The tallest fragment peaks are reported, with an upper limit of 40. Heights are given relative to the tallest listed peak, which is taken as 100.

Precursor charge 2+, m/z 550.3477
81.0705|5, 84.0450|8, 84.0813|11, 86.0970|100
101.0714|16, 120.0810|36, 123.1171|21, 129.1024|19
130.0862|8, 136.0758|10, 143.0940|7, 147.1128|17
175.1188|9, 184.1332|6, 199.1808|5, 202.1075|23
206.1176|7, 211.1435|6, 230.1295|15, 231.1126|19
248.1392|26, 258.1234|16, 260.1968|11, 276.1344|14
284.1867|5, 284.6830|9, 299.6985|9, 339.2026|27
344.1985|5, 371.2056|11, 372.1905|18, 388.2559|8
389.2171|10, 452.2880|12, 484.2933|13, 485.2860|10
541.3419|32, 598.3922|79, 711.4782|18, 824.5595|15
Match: QFLLPLQLK
Estimated probability: 0.99
Modified residues: none | Calculated mass: 1098.6801 Da | Matched intensity: 78% | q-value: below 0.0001 | Source protein: Uncharacterized protein (Esi_0183_0067, D7FP01) | Position in protein: 134-142
Fragment ions: 84.0450 -> Q-NH3 immonium | 84.0813 -> K-NH3 immonium | 86.0970 -> L/I immonium | 101.0714 -> a1 | 120.0810 -> F immonium | 129.1024 -> y1-H2O | 130.0862 -> y1-NH3 | 147.1128 -> y1 | 211.1435 -> int. LP | 248.1392 -> a2 | 258.1234 -> b2-H2O | 260.1968 -> y2 | 276.1344 -> b2 | 299.6985 -> y5++ | 339.2026 -> int. PLQ | 371.2056 -> b3-H2O | 372.1905 -> b3-NH3 | 388.2559 -> y3 | 389.2171 -> b3 | 452.2880 -> int. LPLQ | 484.2933 -> b4-H2O | 541.3419 -> precursor-H2O++ | 598.3922 -> y5 | 711.4782 -> y6 | 824.5595 -> y7

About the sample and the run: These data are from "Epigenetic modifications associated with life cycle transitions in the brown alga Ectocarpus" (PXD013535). Sample source (organism): Ectocarpus siliculosus. Digest: trypsin. MS2 spectra: HCD, acquired on Q Exactive HF-X.